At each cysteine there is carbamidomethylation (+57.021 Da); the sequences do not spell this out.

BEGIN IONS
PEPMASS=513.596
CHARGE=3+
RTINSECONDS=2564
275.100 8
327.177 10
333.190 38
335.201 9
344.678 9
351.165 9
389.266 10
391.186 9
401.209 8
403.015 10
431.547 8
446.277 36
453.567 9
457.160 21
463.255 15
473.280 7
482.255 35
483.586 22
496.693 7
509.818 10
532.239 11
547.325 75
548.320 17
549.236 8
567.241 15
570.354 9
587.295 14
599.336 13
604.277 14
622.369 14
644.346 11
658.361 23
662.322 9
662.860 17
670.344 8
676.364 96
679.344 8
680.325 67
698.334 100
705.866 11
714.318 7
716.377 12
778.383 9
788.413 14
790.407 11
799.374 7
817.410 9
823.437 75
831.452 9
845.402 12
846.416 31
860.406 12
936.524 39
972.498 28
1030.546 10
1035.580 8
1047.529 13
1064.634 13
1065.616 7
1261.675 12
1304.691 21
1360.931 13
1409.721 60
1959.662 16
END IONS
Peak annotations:
ion	m/z
y2	333.190
y3	446.277
y4	547.325
y5	676.364
y6	823.437
y7	936.524
y8	1064.634
y11	1409.721
y5-H2O	658.361
y10-H2O	1304.691
b4-H2O	457.160
b6-H2O	698.334
b7-H2O	845.402
First choice: ESEEKIFETLWK
How sure: very strong, 99%
Molecular formula: C71H107N15O23; Bond coverage: 8 of 11; Organism: Flavobacterium johnsoniae; Order taken from the database: S2-E4, W11-K12

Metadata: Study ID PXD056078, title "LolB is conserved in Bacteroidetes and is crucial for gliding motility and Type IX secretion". Taxon: Flavobacterium johnsoniae. Protease used: trypsin. The spectra were recorded on timsTOF Pro.